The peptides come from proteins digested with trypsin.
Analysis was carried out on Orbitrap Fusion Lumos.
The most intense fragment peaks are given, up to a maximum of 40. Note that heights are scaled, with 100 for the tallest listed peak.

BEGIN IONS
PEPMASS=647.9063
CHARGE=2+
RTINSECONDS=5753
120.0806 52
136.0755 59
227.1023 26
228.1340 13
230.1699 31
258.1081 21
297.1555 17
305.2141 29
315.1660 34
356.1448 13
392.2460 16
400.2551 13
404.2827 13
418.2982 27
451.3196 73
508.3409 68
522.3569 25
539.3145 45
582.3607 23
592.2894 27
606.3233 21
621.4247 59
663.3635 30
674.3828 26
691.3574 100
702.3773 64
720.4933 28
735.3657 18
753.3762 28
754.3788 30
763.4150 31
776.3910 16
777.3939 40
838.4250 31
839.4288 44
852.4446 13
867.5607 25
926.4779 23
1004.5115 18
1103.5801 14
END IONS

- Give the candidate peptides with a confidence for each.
  LSNIFVIGK(+304.21)
Reliability: 98%

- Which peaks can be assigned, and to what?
  451.3196  y1+
508.3409  y2+
621.4247  y3+
120.0806  F immonium
315.1660  b3+
305.2141  tag ion
720.4933  y4+
674.3828  b6+
867.5607  y5+
582.3607  y8-H2O++
297.1555  b3-H2O+